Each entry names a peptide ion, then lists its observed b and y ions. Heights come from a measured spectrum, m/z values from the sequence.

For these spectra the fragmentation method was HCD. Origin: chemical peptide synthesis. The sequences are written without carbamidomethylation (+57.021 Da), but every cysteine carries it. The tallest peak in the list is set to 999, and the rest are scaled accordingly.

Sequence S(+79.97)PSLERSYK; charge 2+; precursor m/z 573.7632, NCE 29
490.264 / 999 (y8^2);
795.436 / 410 (y6);
441.738 / 230 (y7^2);
682.352 / 220 (y5);
882.468 / 200 (y7);
147.113 / 160 (y1);
553.309 / 120 (y4);
265.058 / 50 (b2);
397.208 / 50 (y3);
310.176 / 40 (y2);
398.222 / 30 (y6^2);
979.521 / 30 (y8);
352.090 / 20 (b3);
1000.414 / 20 (b8);
837.350 / 10 (b7)

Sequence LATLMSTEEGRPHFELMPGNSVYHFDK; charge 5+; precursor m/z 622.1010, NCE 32
582.278 / 999 (y10^2);
709.330 / 829 (y5);
185.128 / 729 (b2);
1163.548 / 689 (y10);
546.267 / 380 (y4);
409.208 / 330 (y3);
286.176 / 260 (b3);
147.113 / 210 (y1);
1066.495 / 200 (y9);
808.399 / 190 (y6);
895.431 / 170 (y7);
262.140 / 130 (y2);
850.409 / 120 (b15^2);
647.798 / 110 (y11^2);
355.169 / 100 (y5^2);
903.413 / 100 (y23^3);
842.395 / 90 (y14^2);
1009.474 / 90 (y8);
859.732 / 80 (y22^3);
854.410 / 70 (b23^3);
561.933 / 60 (y14^3);
388.521 / 50 (y10^3);
505.241 / 50 (y8^2);
533.751 / 50 (y9^2);
906.951 / 50 (b16^2);
1294.589 / 50 (y11);
273.637 / 40 (y4^2);
404.703 / 40 (y6^2);
712.354 / 40 (b13^2);
830.722 / 40 (y21^3);
643.824 / 30 (b12^2);
704.340 / 30 (y12^2);
754.025 / 30 (y19^3);
785.888 / 30 (b14^2);
1066.013 / 30 (y18^2);
1289.095 / 30 (y22^2);
399.260 / 20 (b4);
700.008 / 20 (b19^3);
711.011 / 20 (y18^3);
847.423 / 20 (b8);
959.451 / 20 (y16^2);
972.471 / 20 (b17^2);
1130.534 / 20 (y19^2);
1195.055 / 20 (y20^2);
1245.579 / 20 (y21^2);
1407.673 / 20 (y12)

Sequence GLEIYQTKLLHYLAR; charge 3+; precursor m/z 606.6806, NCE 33
703.401 / 999 (y11^2);
171.113 / 709 (b2);
659.362 / 480 (y5);
824.464 / 450 (y13^2);
300.155 / 420 (b3);
885.531 / 340 (y7);
522.303 / 330 (y4);
759.943 / 330 (y12^2);
772.446 / 320 (y6);
175.119 / 270 (y1);
1114.673 / 230 (y9);
557.840 / 210 (y9^2);
1013.625 / 200 (y8);
330.185 / 170 (y5^2);
359.240 / 160 (y3);
621.870 / 100 (y10^2);
507.316 / 70 (y8^2);
246.156 / 50 (y2);
413.239 / 50 (b4)

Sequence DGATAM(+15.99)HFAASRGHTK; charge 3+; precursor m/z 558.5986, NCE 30
715.852 / 999 (y13^2);
173.056 / 639 (b2);
665.328 / 609 (y12^2);
244.093 / 370 (b3);
556.291 / 370 (y10^2);
629.809 / 370 (y11^2);
751.370 / 210 (y14^2);
345.140 / 130 (b4);
827.448 / 120 (y8);
147.113 / 110 (y1);
487.762 / 110 (y9^2);
248.160 / 100 (y2);
713.818 / 90 (b14^2);
974.517 / 90 (y9);
756.411 / 70 (y7);
764.341 / 70 (b15^2);
779.881 / 60 (y15^2);
414.228 / 40 (y8^2);
685.374 / 40 (y6);
1111.576 / 30 (y10);
442.241 / 20 (y4);
378.709 / 10 (y7^2);
416.178 / 10 (b5)

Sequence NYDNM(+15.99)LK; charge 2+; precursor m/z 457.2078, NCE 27
636.302 / 999 (y5);
521.275 / 350 (y4);
799.365 / 210 (y6);
400.186 / 160 (y6^2);
147.113 / 140 (y1);
278.114 / 130 (b2);
260.197 / 60 (y2);
407.232 / 50 (y3);
393.140 / 30 (b3)

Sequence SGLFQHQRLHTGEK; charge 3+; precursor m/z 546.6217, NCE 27
690.860 / 999 (y11^2);
553.297 / 360 (y9^2);
617.326 / 330 (y10^2);
746.376 / 230 (b13^2);
747.402 / 230 (y12^2);
258.145 / 200 (b3);
484.767 / 140 (y8^2);
681.855 / 110 (b12^2);
775.913 / 110 (y13^2);
147.113 / 100 (y1);
145.061 / 70 (b2);
434.225 / 60 (y4);
420.738 / 50 (y7^2);
477.749 / 40 (b8^2);
602.820 / 40 (b10^2);
670.331 / 40 (b6);
333.177 / 30 (y3);
405.213 / 30 (b4);
571.283 / 30 (y5);
533.272 / 20 (b5);
534.291 / 20 (b9^2);
653.344 / 20 (b11^2);
684.367 / 20 (y6);
798.389 / 10 (b7)

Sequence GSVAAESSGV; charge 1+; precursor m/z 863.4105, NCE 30
515.246 / 999 (b6);
386.203 / 975 (b5);
478.214 / 662 (y5);
602.278 / 602 (b7);
262.140 / 578 (y3);
549.251 / 541 (y6);
315.166 / 445 (b4);
244.129 / 433 (b3);
349.172 / 421 (y4);
175.108 / 325 (y2);
689.310 / 325 (b8);
746.332 / 229 (b9);
145.061 / 84 (b2)